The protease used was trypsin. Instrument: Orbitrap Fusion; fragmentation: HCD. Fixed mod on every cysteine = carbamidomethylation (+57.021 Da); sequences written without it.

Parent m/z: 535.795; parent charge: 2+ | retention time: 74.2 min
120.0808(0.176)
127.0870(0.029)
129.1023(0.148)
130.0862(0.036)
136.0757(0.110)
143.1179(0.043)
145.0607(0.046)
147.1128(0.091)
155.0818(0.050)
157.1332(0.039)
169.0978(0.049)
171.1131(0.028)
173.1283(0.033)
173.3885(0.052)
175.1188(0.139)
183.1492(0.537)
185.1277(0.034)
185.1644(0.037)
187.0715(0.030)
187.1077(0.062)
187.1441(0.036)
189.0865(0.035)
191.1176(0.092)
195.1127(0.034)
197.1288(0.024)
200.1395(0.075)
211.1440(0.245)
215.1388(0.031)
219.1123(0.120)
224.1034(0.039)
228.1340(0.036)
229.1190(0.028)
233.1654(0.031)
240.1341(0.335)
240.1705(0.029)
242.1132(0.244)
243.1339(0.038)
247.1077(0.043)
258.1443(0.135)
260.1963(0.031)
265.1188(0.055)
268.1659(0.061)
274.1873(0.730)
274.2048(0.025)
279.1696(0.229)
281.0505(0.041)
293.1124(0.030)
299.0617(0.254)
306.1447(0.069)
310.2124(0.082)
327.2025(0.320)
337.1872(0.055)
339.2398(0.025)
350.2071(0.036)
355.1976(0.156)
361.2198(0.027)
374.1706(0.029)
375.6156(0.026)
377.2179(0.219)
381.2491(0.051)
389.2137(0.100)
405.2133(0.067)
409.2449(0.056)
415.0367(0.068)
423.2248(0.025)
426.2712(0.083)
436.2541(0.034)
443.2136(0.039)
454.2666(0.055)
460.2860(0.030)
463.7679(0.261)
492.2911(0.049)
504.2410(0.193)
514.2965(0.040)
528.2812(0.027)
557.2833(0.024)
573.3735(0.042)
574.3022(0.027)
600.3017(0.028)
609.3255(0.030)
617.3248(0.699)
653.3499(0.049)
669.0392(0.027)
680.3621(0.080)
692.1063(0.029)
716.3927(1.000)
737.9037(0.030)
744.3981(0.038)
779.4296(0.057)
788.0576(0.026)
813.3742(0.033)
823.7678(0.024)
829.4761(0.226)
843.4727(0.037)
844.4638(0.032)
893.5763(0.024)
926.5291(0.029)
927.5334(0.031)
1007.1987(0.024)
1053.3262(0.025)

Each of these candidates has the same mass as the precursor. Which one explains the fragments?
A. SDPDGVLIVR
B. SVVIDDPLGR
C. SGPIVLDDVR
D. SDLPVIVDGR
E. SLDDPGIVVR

SGPIVLDDVR, labeled C.

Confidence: near certain
Peaks accounted for: 175.1188 y1; 274.1873 y2; 389.2137 y3; 504.2410 y4; 617.3248 y5; 716.3927 y6; 829.4761 y7; 926.5291 y8; 463.7679 y8 2+; 145.0607 b2; 242.1132 b3; 355.1976 b4; 454.2666 b5; 600.3017 y5-NH3; 224.1034 b3-H2O; 337.1872 b4-H2O; 436.2541 b5-H2O; 327.2025 a4; 426.2712 a5; 127.0870 GP-CO internal; 155.0818 GP internal; 183.1492 PI-CO internal; 211.1440 PI internal; 229.1190 LD internal; 268.1659 GPI internal; 310.2124 PIV internal; 443.2136 VLDD internal; 653.3499 PIVLDD internal; 927.5334 y8 iso1